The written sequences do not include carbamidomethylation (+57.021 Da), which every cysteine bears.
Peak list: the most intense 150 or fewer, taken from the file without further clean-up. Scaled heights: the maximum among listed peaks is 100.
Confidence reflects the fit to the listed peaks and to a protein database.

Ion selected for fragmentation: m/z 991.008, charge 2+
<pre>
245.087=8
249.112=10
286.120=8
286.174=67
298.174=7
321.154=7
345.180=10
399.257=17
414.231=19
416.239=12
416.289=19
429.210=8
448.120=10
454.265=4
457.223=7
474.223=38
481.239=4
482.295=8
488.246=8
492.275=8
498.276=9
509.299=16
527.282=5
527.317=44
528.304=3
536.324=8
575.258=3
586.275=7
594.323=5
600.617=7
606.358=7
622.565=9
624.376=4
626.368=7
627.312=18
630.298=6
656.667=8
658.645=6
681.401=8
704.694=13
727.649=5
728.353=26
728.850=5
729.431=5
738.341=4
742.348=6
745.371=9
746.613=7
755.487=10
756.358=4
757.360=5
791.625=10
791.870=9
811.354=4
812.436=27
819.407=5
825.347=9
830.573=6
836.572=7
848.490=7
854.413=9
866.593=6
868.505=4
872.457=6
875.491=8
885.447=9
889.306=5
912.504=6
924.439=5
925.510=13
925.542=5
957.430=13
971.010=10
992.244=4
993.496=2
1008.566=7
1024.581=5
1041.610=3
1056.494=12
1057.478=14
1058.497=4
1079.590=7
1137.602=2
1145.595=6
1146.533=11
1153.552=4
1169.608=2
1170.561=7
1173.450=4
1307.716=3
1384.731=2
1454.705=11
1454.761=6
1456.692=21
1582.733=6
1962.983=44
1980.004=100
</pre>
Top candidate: TIALQPGMIVSNEPGYYK (99%)
Mods: none | Molecular formula: C90H141N21O27S | Cleavages seen: 10 of 17 | Protein's organism: Caulobacter vibrioides | Precursor neutral mass: 1980.001 Da
Ion assignments: y_5 at 627.312; y_6 at 756.358; y_8 at 957.430; y_9 at 1056.494; y_13 at 1454.705; y_14 at 1582.733; y_14^2 at 791.870; b_3 at 286.174; b_4 at 399.257; b_5 at 527.317; b_6 at 624.376; b_7 at 681.401; b_8 at 812.436; b_9 at 925.510; b_10 at 1024.581; y_6-18 at 738.341; b_5-18 at 509.299; b_6-18 at 606.358; int. PGM at 286.120; int. IVSN at 414.231; int. PGMIV at 498.276

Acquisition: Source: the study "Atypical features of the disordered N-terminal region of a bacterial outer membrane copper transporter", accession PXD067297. Sample source (organism): Caulobacter vibrioides NA1000. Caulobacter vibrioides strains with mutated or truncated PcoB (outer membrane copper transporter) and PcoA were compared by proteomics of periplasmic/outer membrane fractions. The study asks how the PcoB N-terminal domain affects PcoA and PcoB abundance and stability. Sample conditions: strain: NA1000; medium: PYE. Protein cleavage by trypsin. Spectra were acquired on timsTOF Pro.